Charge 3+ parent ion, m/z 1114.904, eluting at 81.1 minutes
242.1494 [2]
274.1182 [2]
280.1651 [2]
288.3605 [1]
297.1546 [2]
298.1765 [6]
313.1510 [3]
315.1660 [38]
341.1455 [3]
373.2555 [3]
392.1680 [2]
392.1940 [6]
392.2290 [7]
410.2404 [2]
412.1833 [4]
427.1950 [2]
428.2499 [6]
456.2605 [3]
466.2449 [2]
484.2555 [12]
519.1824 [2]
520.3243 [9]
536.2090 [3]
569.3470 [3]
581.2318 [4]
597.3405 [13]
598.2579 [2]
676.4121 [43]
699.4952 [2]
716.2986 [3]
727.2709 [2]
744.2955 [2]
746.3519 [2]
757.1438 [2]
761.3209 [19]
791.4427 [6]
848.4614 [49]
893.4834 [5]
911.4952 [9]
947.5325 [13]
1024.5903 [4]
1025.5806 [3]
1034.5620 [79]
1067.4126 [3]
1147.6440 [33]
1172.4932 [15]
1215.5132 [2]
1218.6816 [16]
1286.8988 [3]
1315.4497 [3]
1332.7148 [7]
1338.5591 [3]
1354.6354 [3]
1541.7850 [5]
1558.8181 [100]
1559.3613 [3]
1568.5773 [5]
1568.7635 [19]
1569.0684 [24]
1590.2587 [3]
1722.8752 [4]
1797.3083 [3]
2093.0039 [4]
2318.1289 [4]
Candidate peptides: {"SVQIPLSWIPQSNGNYPENAISVGDGVFVVR": "90%"}
Modified residues: none
Share of listed intensity explained: 74%
Precursor neutral mass: 3341.690 Da
Fragment matches: y3 at 373.2555, y4 at 520.3243, y6 at 676.4121, y7 at 791.4427, y8 at 848.4614, y9 at 947.5325, y10 at 1034.5620, y11 at 1147.6440, y12 at 1218.6816, y13 at 1332.7148, y15 at 1558.8181, b3 at 315.1660, b4 at 428.2499, b8 at 911.4952, b9 at 1024.5903, y15-NH3 at 1541.7850, b3-H2O at 297.1546, b4-H2O at 410.2404, b8-H2O at 893.4834, int(QI) at 242.1494, int(SW) at 274.1182, int(PLS-H2O) at 280.1651, int(PLS) at 298.1765, int(PQS) at 313.1510, int(PEN) at 341.1455, int(PENA) at 412.1833, int(PQSN) at 427.1950, int(PLSW) at 484.2555, int(PLSWI) at 597.3405, int(PQSNGN) at 598.2579

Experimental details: Organism(s): Schistosoma mansoni. Sample conditions: material: esophageal fragment; time: adult, 45 days after mouse infection. Proteins were cut into peptides with trypsin.